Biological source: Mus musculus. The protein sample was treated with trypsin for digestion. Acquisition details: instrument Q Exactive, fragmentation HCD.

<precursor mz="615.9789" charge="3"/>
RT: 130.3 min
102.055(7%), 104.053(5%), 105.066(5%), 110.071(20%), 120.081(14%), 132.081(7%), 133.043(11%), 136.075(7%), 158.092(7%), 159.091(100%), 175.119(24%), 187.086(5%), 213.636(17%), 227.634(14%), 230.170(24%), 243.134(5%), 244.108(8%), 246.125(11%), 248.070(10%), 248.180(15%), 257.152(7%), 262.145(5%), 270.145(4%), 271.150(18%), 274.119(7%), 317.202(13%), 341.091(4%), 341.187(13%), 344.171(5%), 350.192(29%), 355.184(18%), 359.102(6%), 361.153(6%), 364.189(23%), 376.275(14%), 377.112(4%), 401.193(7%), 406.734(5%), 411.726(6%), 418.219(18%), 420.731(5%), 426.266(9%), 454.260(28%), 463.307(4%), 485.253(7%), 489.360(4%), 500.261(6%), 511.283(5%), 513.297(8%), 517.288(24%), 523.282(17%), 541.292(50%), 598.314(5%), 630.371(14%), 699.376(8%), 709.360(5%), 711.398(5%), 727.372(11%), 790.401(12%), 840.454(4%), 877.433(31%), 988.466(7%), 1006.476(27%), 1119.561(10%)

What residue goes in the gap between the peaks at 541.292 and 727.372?
Gap: 186.080 | Match: tryptophan (W) | Residue mass: 186.079

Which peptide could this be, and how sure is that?
(+229.16)-SHSWLESC(+57.02)IVGWR (very strong)

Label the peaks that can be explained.
102.055 is Imm-E, 110.071 is Imm-H, 133.043 is Imm-C(cam), 158.092 is y1-NH3, 159.091 is Imm-W, 175.119 is y1, 227.634 is b2++, 230.170 is whole tag, 243.134 is internal LE, 244.108 is internal GW, 246.125 is internal SW-CO, 248.070 is internal SC(+57.02), 262.145 is b3-H2O++, 271.150 is b3++, 274.119 is internal SW, 317.202 is b1, 344.171 is y2-NH3, 355.184 is b4-H2O++, 359.102 is internal ESC(+57.02)-H2O, 361.153 is internal SC(+57.02)I, 364.189 is b4++, 377.112 is internal ESC(+57.02), 401.193 is y3-NH3, 411.726 is b5-H2O++, 418.219 is y3, 420.731 is b5++, 426.266 is a2, 454.260 is b2, 485.253 is b6++, 500.261 is y4-NH3, 513.297 is a3, 517.288 is y4, 523.282 is b3-H2O, 541.292 is b3, 630.371 is y5, 699.376 is a4, 709.360 is b4-H2O, 727.372 is b4, 790.401 is y6, 840.454 is b5, 877.433 is y7, 988.466 is y8-H2O, 1006.476 is y8, 1119.561 is y9

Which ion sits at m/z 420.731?
The ion b5++ gives the peak at m/z 420.731; it corresponds to the first 5 residues (SHSWL), charge 2+.